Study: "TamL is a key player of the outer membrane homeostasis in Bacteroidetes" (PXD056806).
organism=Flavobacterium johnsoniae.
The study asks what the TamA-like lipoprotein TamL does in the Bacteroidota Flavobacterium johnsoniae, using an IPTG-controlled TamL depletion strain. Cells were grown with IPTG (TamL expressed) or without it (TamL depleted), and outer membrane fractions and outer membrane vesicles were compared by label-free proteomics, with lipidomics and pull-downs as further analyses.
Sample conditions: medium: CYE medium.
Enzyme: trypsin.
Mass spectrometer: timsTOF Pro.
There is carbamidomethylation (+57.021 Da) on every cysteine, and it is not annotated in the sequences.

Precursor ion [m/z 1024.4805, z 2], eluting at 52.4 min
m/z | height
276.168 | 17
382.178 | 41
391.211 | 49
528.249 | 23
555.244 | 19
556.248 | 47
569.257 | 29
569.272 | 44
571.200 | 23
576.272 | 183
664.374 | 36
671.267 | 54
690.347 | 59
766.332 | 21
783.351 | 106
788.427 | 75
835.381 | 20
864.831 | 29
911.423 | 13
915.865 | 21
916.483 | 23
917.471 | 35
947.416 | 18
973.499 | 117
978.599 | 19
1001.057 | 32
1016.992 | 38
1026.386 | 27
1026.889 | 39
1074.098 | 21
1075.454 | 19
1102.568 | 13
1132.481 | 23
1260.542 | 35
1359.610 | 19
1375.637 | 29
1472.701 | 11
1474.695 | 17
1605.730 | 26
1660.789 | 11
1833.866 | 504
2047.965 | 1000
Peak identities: 276.168 is y2 +TR; 576.272 is y5 +GEN; 788.427 is y7 +VI; 916.483 is y8 +Q; 973.499 is y9 +G; 1102.568 is y10 +E; 1833.866 is y16; 555.244 is b5; 783.351 is b7 +DI; 1075.454 is b9 +YE; 1132.481 is b10 +G; 1260.542 is b11 +Q; 1359.610 is b12 +V; 1472.701 is b13 +I; 1605.730 is y14-NH3; 766.332 is b7-NH3; 2047.965 is p; 569.257 is int(PNEDI)
Proposed sequence: VDPNEDIYEGQVIGENTR (prob. 99%)
Mods: none; Elemental formula: C86H134N24O34; Precursor mass error: -1.5 ppm; Matched intensity: 75%; Specificity: one end was not made by the enzyme; Stretches of unproven order: V1-D2, P3-E5, D6-I7, G14-N16, T17-R18